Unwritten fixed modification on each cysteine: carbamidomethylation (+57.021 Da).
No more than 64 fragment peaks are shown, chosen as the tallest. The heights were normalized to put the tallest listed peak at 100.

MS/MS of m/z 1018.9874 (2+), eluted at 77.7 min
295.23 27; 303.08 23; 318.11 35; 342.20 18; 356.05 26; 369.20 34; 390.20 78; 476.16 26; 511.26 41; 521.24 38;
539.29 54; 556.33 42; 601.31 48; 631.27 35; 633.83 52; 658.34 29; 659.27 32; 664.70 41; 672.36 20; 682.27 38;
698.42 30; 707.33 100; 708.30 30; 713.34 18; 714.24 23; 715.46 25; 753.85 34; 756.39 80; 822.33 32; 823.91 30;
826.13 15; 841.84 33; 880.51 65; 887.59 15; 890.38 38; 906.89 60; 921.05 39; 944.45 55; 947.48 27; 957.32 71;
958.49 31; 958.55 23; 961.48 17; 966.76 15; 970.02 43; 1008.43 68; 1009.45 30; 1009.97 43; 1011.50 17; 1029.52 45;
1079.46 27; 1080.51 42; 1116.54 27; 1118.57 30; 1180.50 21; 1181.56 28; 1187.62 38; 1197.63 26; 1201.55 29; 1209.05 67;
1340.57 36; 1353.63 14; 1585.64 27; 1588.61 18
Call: IIILDECTASVDDAMDQK (very likely)
Modifications: only the fixed ones | Explained intensity: 14% | Cleavages seen: 5 of 17 | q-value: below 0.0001 | Protein: ATP-binding cassette transporter abc4 (abc4, Q9P7V2) | Organism: Schizosaccharomyces pombe
Interpreted peaks: 521.24 is y4, 822.33 is y7, 958.49 is b8, 1008.43 is y9, 1009.97 is p-H2O²⁺, 1011.50 is b9-H2O, 1029.52 is b9, 1079.46 is y10, 1180.50 is y11

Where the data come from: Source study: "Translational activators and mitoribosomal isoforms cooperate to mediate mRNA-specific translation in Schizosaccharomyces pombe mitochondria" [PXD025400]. The sample was prepared from Schizosaccharomyces pombe 927. The sample: material: mitochondria; extract: anti-cMyc immunoprecipitate. Protein digestion was performed with trypsin. Instrument | timsTOF Pro.